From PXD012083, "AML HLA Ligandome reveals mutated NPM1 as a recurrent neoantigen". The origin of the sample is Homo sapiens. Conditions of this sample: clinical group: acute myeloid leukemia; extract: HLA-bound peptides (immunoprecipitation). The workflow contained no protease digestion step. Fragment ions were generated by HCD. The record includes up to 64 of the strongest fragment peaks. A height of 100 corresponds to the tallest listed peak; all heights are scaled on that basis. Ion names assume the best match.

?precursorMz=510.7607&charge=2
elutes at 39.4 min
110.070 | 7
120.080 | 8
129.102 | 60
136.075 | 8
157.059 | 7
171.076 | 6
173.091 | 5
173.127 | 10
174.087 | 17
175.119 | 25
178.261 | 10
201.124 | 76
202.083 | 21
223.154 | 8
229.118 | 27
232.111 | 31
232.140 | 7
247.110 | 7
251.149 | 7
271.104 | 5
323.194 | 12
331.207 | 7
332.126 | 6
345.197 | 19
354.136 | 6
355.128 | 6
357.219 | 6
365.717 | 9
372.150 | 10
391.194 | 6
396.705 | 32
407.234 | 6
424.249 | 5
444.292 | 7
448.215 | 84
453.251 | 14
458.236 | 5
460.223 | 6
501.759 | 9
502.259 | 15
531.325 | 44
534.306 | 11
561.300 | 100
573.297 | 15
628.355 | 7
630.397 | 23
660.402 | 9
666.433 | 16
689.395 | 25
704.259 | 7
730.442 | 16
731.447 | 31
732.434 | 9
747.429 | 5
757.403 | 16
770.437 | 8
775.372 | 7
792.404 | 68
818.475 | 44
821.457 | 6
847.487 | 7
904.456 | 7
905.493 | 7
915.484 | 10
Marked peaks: 175.119 is y1, 201.124 is a2, 229.118 is b2, 232.111 is int CK, 332.126 is b3, 345.197 is y6^2, 391.194 is y3, 396.705 is y7^2, 448.215 is y4, 453.251 is y8^2, 460.223 is b4, 501.759 is precursor-H2O^2, 561.300 is y5, 689.395 is y6, 775.372 is y7-NH3, 792.404 is y7, 905.493 is y8
Proposed sequence: DLCKIGSER - 99%
Theoretical neutral mass: 1019.5070 Da; Error: -0.1 ppm; Cleavages seen: 7 of 8; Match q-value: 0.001; Protein match: DNA-binding protein Ikaros (IKZF1, Q13422); Organism: Homo sapiens; Measured neutral mass: 1019.507 Da; Order not fixed by the main ion series: S7-E8